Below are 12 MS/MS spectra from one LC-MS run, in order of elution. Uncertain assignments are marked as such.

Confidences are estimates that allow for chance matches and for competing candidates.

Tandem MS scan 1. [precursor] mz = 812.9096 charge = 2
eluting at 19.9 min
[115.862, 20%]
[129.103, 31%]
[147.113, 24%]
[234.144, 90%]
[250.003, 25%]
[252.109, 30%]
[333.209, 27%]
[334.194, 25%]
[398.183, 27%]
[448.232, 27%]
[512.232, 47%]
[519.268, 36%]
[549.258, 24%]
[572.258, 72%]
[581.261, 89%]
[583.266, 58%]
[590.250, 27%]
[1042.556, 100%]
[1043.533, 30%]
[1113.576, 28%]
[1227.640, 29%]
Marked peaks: {"y1": 147.113, "y2": 234.144, "y3": 333.209, "y10": 1042.556, "y11": 1113.576, "y12": 1227.640, "b3": 398.183, "b4": 512.232, "b5": 583.266, "y1-H2O": 129.103, "b4-CH4SO": 448.232, "b5-CH4SO": 519.268, "b11-H2O++": 581.261, "int(HN)": 252.109}
Peptide candidates:
1. M(ox)IHNAPHTSSSIVSK (probable, 90%)
Error: +0.5 ppm
Bond coverage: 6 of 14
Species: Streptococcus pneumoniae
Observed mass: 1623.805 Da

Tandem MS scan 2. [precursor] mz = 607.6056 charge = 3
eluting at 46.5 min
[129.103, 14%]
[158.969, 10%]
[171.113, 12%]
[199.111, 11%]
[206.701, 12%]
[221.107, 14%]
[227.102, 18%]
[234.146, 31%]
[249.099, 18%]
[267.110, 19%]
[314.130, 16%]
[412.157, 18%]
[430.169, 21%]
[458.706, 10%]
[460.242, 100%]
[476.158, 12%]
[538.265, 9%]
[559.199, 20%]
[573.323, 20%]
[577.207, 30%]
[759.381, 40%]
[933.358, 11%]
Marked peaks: {"y2": 234.146, "y4": 460.242, "y5": 573.323, "y7": 759.381, "b2": 267.110, "b3": 430.169, "b4": 577.207, "y1-H2O": 129.103, "b2-H2O": 249.099, "b3-H2O": 412.157, "b4-H2O": 559.199, "int(PE)": 227.102}
Peptide candidates:
1. EHYM(ox)PTSAEGELPESK (probable, 90%)
Error: +0.8 ppm
Bond coverage: 7 of 15
Species: Streptococcus pneumoniae
Observed mass: 1819.795 Da

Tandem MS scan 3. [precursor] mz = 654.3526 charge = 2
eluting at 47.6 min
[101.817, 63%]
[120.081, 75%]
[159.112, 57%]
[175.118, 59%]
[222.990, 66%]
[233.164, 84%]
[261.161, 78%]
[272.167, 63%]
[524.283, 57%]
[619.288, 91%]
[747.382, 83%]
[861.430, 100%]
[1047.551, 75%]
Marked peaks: {"y1": 175.118, "y7": 861.430, "y9": 1047.551, "y9++": 524.283, "b2": 261.161, "a2": 233.164, "imm F": 120.081}
Peptide candidates:
1. IFSVNKEEVSR (probable, 90%)
Error: +1.9 ppm
Bond coverage: 3 of 10
Species: Streptococcus pneumoniae
Observed mass: 1306.691 Da

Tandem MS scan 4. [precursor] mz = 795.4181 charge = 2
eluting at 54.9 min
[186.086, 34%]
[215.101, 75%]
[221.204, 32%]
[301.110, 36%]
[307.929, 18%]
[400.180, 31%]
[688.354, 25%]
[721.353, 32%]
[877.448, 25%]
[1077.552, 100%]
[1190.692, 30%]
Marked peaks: {"y6": 721.353, "y7": 877.448, "y9": 1077.552, "b2": 215.101, "b4": 400.180, "int(AN)": 186.086, "int(DAN)": 301.110}
Peptide candidates:
1. VDANISLRPYGQEK (probable, 90%)
Error: +0.5 ppm
Bond coverage: 5 of 13
Species: Streptococcus pneumoniae
Observed mass: 1588.822 Da

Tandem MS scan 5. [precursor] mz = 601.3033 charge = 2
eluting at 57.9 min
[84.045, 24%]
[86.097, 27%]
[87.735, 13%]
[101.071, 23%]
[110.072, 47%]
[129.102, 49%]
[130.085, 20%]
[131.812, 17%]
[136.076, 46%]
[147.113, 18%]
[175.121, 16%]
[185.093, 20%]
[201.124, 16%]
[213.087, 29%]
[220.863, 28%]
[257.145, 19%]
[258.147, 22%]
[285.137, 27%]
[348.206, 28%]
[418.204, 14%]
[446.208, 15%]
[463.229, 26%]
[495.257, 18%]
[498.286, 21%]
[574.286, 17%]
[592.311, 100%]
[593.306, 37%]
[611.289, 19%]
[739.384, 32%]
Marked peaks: {"y1": 147.113, "y4": 495.257, "y5": 592.311, "y6": 739.384, "b2": 213.087, "b4": 463.229, "y1-H2O": 129.102, "y1-NH3": 130.085, "y2-NH3": 258.147, "a2": 185.093, "int(HF)": 285.137, "int(PLH)": 348.206, "int(PGYQ)": 446.208, "imm Q-NH3": 84.045, "imm L/I": 86.097, "imm Q": 101.071, "imm H": 110.072, "imm Y": 136.076}
Peptide candidates:
1. DPLHFPGYQK (secure, 99%)
Error: -0.6 ppm
Bond coverage: 5 of 9
Species: Streptococcus pneumoniae
Observed mass: 1200.592 Da

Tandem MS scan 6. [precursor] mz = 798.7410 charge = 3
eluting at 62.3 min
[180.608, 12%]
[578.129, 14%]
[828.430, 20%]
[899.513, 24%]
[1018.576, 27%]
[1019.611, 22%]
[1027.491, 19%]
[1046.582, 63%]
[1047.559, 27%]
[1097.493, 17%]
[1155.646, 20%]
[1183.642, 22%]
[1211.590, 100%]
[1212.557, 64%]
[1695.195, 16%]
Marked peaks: {"y10": 1027.491, "y12": 1211.590, "b8": 899.513, "b9": 1046.582, "b10": 1183.642, "y11-NH3": 1097.493, "a10": 1155.646}
Peptide candidates:
1. TRNPIVFAFHPSAQESSAHAAR (uncertain, 60%)
Observed mass: 2393.201 Da

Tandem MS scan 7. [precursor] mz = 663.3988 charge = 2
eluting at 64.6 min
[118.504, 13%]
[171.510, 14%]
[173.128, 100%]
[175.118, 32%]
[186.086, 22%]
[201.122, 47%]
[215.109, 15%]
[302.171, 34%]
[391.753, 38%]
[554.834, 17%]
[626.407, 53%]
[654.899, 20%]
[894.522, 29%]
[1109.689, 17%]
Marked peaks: {"y1": 175.118, "y6": 626.407, "y7++": 391.753, "b2": 201.122, "b3": 302.171, "y8-NH3": 894.522, "y10-NH3++": 554.834, "a2": 173.128}
Peptide candidates:
1. SITLERPALLGR (probable, 90%)
Error: +0.3 ppm
Bond coverage: 5 of 11
Species: Streptococcus pneumoniae
Observed mass: 1324.783 Da

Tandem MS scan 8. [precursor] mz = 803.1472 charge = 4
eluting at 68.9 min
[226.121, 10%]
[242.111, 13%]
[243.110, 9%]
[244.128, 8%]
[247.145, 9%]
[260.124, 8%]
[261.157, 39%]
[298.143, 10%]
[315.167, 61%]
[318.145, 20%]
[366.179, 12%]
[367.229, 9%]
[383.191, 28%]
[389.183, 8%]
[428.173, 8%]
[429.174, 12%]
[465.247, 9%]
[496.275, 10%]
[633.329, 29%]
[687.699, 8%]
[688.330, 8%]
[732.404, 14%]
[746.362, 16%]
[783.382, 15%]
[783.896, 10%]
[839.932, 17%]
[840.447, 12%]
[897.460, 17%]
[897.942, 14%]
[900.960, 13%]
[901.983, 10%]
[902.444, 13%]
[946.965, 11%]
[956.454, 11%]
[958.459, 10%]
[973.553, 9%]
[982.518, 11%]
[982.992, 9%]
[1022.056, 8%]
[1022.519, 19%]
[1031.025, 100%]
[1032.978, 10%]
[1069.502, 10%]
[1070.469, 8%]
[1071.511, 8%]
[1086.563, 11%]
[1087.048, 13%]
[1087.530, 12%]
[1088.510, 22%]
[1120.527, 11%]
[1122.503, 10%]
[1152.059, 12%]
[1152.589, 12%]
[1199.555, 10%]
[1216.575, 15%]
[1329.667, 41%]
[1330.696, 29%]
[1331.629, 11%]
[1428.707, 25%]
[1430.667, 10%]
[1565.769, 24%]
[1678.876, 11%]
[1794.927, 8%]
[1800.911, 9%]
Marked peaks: {"y2": 261.157, "y7": 746.362, "y8": 902.444, "y10": 1088.510, "y11": 1216.575, "y12": 1329.667, "y13": 1428.707, "y14": 1565.769, "y14++": 783.382, "y15": 1678.876, "y15++": 839.932, "y16++": 897.460, "y18++": 982.518, "y19++": 1031.025, "y19+++": 687.699, "y21++": 1152.059, "b3": 315.167, "y2-NH3": 244.128, "y11-NH3": 1199.555, "y19-NH3++": 1022.519, "y20-NH3++": 1086.563, "b3-NH3": 298.143, "int(QP)": 226.121, "int(NQ)": 243.110, "int(VF)": 247.145, "int(STA)": 260.124, "int(DIH)": 366.179, "int(PAVD)": 383.191, "int(ADNQ)": 429.174, "int(VDIH)": 465.247, "int(PAVDI)": 496.275}
Peptide candidates:
1. SQVFSTAADNQPAVDIHVLQGERPMAADNK (probable, 90%)
Error: +0.8 ppm
Bond coverage: 14 of 29
Species: Streptococcus pneumoniae
Observed mass: 3208.560 Da

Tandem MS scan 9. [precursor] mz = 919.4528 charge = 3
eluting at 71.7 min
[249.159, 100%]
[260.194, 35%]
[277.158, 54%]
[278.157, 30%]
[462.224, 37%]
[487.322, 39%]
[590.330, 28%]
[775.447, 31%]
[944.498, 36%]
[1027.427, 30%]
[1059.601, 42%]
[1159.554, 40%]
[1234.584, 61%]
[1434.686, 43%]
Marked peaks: {"y2": 260.194, "y6": 775.447, "y10": 1234.584, "y12": 1434.686, "b4": 462.224, "b5": 590.330, "b11": 1159.554}
Peptide candidates:
1. KADFKPETAGNYSLNDTESWEIIK (probable, 90%)
Error: +0.9 ppm
Bond coverage: 7 of 23
Species: Streptococcus pneumoniae
Observed mass: 2755.337 Da

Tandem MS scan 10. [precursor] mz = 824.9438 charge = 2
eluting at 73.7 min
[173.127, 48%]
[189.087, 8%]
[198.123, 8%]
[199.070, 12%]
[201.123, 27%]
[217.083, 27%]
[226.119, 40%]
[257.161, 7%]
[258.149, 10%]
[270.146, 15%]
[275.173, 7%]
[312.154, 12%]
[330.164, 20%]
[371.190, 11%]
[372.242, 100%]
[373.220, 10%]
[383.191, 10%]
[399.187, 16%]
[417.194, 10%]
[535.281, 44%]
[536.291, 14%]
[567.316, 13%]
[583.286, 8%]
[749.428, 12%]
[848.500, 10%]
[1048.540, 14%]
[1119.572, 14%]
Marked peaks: {"y2": 275.173, "y4": 535.281, "y6": 749.428, "y7": 848.500, "b2": 201.123, "b4": 417.194, "y2-H2O": 257.161, "y2-NH3": 258.149, "b3-H2O": 270.146, "b4-H2O": 399.187, "a2": 173.127, "int(LSE)": 330.164}
Peptide candidates:
1. SLSELAAEVTIYPQK (probable, 90%)
Error: +0.7 ppm
Bond coverage: 6 of 14
Species: Streptococcus pneumoniae
Observed mass: 1647.873 Da

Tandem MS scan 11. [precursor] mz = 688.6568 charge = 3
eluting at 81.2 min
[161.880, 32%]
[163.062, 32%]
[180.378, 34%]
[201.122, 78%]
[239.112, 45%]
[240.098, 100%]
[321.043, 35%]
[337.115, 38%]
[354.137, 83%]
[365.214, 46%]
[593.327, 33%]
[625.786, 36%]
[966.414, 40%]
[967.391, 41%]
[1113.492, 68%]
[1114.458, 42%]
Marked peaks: {"y3": 365.214, "y5": 593.327, "y9": 1113.492, "y10++": 625.786, "b2-H2O": 240.098, "b3-H2O": 354.137, "int(TH)": 239.112}
Peptide candidates:
1. EQNIDITHFEEDLDAFK (probable, 90%)
Error: +0.1 ppm
Bond coverage: 4 of 16
Species: Streptococcus pneumoniae
Observed mass: 2062.949 Da

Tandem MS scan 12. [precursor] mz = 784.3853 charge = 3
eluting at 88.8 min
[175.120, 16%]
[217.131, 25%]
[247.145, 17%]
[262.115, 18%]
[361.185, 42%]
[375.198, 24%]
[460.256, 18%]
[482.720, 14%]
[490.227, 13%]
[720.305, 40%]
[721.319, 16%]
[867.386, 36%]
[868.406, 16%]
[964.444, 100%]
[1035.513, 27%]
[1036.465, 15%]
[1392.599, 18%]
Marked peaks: {"y1": 175.120, "y3": 375.198, "y4": 490.227, "y6": 720.305, "y7": 867.386, "y8": 964.444, "y8++": 482.720, "b2": 247.145, "b3": 361.185, "b4": 460.256}
Peptide candidates:
1. VFNVLGDTIDLEAPFTEDAER (probable, 90%)
Error: +0.5 ppm
Bond coverage: 9 of 20
Species: Streptococcus pneumoniae
Observed mass: 2350.134 Da

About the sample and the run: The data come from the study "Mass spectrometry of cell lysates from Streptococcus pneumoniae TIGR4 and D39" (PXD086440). The study covers Streptococcus pneumoniae TIGR4 and Streptococcus pneumoniae D39. Conditions of this sample: strain: D39; genotype: wild type; material: cell lysate; extract: size-exclusion fractions 4-5, >10 kDa, SDS-PAGE band. The proteins underwent trypsin digestion. MS/MS acquired on Q Exactive HF.